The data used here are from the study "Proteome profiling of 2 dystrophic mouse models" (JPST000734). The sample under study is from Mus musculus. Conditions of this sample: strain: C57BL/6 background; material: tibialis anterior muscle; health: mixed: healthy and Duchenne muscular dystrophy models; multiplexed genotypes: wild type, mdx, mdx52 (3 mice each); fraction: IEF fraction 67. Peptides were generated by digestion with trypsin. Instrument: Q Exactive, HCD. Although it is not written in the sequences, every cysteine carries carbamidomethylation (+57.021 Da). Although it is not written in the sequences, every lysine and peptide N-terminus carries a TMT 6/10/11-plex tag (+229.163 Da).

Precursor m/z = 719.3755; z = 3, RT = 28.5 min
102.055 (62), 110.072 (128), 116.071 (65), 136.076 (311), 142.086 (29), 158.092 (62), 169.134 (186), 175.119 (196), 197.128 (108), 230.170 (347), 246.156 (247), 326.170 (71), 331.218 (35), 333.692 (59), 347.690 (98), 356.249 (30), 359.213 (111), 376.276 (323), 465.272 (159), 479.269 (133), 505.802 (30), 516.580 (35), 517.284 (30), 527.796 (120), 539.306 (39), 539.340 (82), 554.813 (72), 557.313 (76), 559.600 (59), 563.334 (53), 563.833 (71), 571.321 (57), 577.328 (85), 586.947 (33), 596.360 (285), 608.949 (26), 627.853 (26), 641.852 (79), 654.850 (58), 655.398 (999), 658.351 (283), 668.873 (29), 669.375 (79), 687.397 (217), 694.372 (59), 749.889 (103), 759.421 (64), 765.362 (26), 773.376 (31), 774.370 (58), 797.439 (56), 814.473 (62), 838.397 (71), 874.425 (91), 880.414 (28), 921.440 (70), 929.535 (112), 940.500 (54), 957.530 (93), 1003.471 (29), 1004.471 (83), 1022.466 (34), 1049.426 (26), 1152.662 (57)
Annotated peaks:
175.119	y1 +R
246.156	y2 +A
571.321	y5 +PVE
658.351	y6 +S
773.376	y7 +D
874.425	y8 +T
1003.471	y9 +E
814.473	b6
957.530	b7 +E[Methyl]
479.269	b7^2
527.796	b8^2 +P
577.328	b9^2 +V
641.852	b10^2 +E
749.889	b12^2 +TD
158.092	y1-17
797.439	b6-17
940.500	b7-17
929.535	a7
326.170	PVE internal
102.055	imm. E
230.170	whole tag
Top hit: NRVGTGE[Methyl]PVETDSPVEAR
Confidence in the match: good, 90%
Other possibilities: none
PTMs: methylation on E7
Theoretical neutral mass: 2155.1072 Da
Error: -1.2 ppm
Protein: Titin (Ttn, A2ASS6)
Residues: 14957-14974
Taxon: Mus musculus
Order taken from the database: N1-G6, P14-E16